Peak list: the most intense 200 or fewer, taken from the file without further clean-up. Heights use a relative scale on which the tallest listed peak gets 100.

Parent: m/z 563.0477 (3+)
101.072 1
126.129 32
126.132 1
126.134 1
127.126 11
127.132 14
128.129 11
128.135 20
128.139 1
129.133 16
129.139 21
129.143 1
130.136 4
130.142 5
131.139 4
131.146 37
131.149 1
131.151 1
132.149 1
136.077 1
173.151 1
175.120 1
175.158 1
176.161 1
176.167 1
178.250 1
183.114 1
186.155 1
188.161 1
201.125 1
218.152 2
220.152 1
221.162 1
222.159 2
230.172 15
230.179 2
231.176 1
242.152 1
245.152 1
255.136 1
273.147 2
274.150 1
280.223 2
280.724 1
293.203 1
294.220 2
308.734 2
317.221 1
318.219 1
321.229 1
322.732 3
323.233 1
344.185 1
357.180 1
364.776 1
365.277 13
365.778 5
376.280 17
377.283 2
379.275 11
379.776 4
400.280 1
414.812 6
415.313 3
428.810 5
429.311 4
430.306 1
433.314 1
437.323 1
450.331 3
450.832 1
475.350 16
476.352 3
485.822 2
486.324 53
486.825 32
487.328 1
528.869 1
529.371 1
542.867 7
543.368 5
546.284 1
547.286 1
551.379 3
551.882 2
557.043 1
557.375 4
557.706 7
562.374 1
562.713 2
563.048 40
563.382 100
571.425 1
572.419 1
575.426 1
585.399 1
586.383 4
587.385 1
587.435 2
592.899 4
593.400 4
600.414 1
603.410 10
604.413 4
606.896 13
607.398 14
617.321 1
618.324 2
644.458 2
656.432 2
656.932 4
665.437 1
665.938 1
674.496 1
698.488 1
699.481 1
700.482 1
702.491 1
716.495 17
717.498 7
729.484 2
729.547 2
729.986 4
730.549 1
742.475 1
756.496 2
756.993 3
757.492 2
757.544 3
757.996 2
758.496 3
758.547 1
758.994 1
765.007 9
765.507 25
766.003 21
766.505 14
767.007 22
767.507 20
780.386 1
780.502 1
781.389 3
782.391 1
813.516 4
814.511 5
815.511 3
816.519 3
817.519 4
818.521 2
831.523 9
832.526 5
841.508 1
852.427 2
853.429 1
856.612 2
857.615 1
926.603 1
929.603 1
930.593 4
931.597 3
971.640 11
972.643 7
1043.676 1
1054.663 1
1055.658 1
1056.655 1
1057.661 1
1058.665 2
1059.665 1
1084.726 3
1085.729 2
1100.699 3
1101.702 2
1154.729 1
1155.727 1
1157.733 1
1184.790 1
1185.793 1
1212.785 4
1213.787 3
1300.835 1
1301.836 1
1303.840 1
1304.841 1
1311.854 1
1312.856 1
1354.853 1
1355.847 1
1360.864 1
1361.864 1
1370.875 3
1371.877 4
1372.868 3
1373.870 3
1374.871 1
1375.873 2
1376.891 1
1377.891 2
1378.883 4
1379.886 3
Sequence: (+229.16)-K(+229.16)GLVDLQVK(+229.16)
Confidence: confident
Theoretical neutral mass: 1686.1012 Da
Precursor error: +11.9 ppm
Bond coverage: 8 of 8
Species: Desulfitobacterium hafniense
Measured neutral mass: 1686.121 Da
Stretches of unproven order: none
Marked peaks:
b5^2+ 486.324
precursor^3+ 563.048
reporter ion 131.146
b5^2+ M+1 486.825
reporter ion 126.129
reporter ion 129.139
reporter ion 128.135
y1 376.280
y4 716.495
reporter ion 129.133
y2 475.350
intact tag 230.172
b7^2+ M+1 607.398
reporter ion 127.132
b7^2+ 606.896
b3^2+ 379.275
reporter ion 127.126
b5 971.640
reporter ion 128.129
y3 603.410
y5 831.523
y4 M+1 717.498
b6^2+ 542.867
precursor-17^3+ M+1 557.706
b5 M+1 972.643
y5 M+1 832.526
reporter ion 130.142
b4^2+ 428.810
b6^2+ M+1 543.368
y6 930.593
precursor-17^3+ 557.375
reporter ion 131.139
b3^2+ M+1 379.776
y3-17 586.383
reporter ion 130.136
y5-18 813.516
b4^2+ M+1 429.311
y3 M+1 604.413
b7 1212.785
b2^2+ 322.732
y2 M+1 476.352
b6 1084.726
y8 1100.699
b7 M+1 1213.787
y6 M+1 931.597
b3 757.544
y8 M+1 1101.702
y1 M+1 377.283
b4 856.612
a3 729.547
b8^2+ 656.432
b6 M+1 1085.729
b2 644.458
b1 587.435
b1^2+ 294.220
y3-18 585.399
reporter ion 131.149
intact tag M+1 231.176
b2^2+ M+1 323.233
b8 M+1 1312.856
reporter ion 126.132
b3 M+1 758.547
reporter ion M+1 132.149
reporter ion 131.151
b4 M+1 857.615
Imm-Q 101.072
y4-18 698.488
a3 M+1 730.549
b8 1311.854
b5^2+ M+2 487.328
a7 1184.790
precursor-18^3+ 557.043
y3-17 M+1 587.385
reporter ion 128.139
reporter ion 126.134
int. LQ 242.152
int. DLQ 357.180
y7 1043.676
reporter ion 129.143
a7 M+1 1185.793

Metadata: Origin (species): Desulfitobacterium hafniense DCB-2. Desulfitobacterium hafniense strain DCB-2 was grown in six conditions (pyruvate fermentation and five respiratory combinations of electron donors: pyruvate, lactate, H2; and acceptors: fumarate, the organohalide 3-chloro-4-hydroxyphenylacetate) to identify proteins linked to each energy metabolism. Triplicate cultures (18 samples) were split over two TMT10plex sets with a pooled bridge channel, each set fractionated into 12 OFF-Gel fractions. Experimental condition: strain: DCB-2; material: cells; extract: OFF-Gel peptide fraction; fraction: 11. Proteins were cut into peptides with trypsin. Which instrument and fragmentation? Orbitrap Fusion Lumos and HCD.